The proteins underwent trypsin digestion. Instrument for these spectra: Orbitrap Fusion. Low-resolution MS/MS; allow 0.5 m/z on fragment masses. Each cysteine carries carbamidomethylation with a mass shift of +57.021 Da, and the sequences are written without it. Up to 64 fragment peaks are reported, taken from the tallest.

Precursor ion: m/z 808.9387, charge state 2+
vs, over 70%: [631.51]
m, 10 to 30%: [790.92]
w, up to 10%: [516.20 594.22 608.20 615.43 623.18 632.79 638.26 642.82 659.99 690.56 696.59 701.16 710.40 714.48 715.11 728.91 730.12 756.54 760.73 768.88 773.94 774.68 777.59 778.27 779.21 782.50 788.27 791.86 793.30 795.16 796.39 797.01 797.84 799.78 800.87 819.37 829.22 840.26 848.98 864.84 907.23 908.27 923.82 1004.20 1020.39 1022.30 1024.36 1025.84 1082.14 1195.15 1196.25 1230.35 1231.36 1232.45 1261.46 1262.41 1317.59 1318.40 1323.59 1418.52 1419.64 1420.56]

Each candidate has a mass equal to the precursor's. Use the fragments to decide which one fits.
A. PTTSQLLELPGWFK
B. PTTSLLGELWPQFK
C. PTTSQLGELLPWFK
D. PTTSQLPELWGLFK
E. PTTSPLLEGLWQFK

Choose E, PTTSPLLEGLWQFK. Matched b and y ions stand at 6 for A, 9 for B, 7 for C, 6 for D and 12 for E.

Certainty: confident
Fragment matches: y10 at 1230.35, y7 at 907.23, y12 at 1418.52, y6 at 778.27, parent-H2O(2+) at 799.78, y12+i at 1419.64, y11 at 1317.59, b7 at 710.40, y4 at 608.20, y8 at 1020.39, y11+i at 1318.40, y7+i at 908.27